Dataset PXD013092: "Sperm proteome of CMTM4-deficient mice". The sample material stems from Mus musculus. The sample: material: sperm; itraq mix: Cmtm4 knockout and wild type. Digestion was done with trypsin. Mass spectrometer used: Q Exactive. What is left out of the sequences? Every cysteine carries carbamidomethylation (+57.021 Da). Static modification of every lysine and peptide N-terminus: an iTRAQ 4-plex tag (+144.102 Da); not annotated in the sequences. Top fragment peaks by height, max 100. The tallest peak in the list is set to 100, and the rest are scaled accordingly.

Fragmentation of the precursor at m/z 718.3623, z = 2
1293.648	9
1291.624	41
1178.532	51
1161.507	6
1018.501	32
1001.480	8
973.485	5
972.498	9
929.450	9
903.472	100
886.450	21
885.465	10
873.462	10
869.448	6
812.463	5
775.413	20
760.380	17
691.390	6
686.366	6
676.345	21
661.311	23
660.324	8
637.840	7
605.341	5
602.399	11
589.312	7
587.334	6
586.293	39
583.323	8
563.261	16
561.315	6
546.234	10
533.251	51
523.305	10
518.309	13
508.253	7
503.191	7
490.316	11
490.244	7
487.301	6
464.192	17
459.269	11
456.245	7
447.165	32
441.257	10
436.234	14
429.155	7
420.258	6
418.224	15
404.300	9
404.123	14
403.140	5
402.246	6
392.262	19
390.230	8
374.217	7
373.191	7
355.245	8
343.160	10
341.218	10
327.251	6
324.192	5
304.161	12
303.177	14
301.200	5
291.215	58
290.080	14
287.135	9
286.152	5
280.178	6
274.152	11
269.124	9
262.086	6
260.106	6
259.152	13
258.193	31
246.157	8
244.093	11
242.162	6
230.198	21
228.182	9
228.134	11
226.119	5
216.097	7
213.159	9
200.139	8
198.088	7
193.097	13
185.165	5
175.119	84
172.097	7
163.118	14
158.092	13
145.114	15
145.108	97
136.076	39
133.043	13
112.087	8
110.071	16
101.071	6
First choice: ICN(+0.98)QVLVCER - firm
Modifications: deamidation on N3 | Formula: C56[13C]3H102N17[15N]O19S2 | Calculated monoisotopic mass: 1434.7081 Da | Precursor mass error: +1.4 ppm | Share of listed intensity explained: 59% | Cleavages seen: 9 of 9 | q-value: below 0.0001 | Source protein: Succinate--CoA ligase [ADP-forming] subunit beta, mitochondrial (Sucla2, Q9Z2I9) | Neutral mass: 1434.710 Da
Assigned peaks:
* 903.472 = y7
* 145.108 = whole tag
* 175.119 = y1
* 1178.532 = y9
* 533.251 = b3
* 447.165 = y3-17
* 1018.501 = y8
* 258.193 = b1
* 661.311 = b4
* 230.198 = a1
* 886.450 = y7-17
* 676.345 = y5
* 775.413 = y6
* 760.380 = b5
* 464.192 = y3
* 563.261 = y4
* 418.224 = b2
* 404.123 = int. CN(+0.98)Q
* 290.080 = int. CE
* 133.043 = imm C(cam)
* 158.092 = y1-17
* 304.161 = y2
* 228.134 = int. QV
* 244.093 = int. N(+0.98)Q
* 343.160 = int. N(+0.98)QV
* 885.465 = y7-18
* 341.218 = int. QVL
* 873.462 = b6
* 546.234 = y4-17
* 287.135 = y2-17
* 213.159 = int. VL
* 390.230 = a2
* 1001.480 = y8-17
* 112.087 = imm R-17
* 200.139 = int. QV-28
* 216.097 = int. N(+0.98)Q-28
* 503.191 = int. CN(+0.98)QV
* 373.191 = int. LVC
* 456.245 = int. N(+0.98)QVL
* 262.086 = int. CE-28
* 1161.507 = y9-17
* 101.071 = imm Q
* 260.106 = int. VC
* 286.152 = y2-18
* 185.165 = int. VL-28